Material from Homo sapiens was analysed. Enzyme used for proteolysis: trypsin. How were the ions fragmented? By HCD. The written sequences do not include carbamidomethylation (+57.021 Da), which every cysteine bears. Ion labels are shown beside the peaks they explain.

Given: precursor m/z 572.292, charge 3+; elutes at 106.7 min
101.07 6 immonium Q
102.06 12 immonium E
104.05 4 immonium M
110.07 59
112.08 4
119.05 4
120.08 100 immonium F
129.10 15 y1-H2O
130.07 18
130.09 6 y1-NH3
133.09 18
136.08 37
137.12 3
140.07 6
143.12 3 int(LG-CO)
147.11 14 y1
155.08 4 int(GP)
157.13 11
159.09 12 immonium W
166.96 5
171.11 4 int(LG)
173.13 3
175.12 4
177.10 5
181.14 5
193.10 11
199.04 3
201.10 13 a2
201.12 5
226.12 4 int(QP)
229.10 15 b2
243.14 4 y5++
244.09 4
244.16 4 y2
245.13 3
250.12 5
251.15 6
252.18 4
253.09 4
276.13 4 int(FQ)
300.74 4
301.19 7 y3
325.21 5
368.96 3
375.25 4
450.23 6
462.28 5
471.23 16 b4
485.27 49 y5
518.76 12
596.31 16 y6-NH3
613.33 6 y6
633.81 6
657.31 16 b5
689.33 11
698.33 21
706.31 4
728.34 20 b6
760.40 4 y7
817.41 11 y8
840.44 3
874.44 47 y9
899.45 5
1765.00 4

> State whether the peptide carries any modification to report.
No, none to report.

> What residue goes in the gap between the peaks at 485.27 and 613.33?
The spacing of 128.06 matches glutamine (Q), whose residue mass is 128.06.

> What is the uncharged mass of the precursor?
Subtract 1.00728 from the m/z and multiply the result by 3: 1713.854 Da.

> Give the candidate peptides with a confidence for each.
1. PMIEWALGGFQPSGPK | 99%

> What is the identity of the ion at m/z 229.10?
m/z 229.10 is identified as b2, representing the first 2 residues (PM), charge 1+.

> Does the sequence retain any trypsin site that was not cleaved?
No, none.

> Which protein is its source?
DNA (cytosine-5)-methyltransferase 3A (DNMT3A, Q9Y6K1), residues 405 to 420.

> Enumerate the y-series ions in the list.
y1, y2, y3, y5, y6, y7, y8 and y9.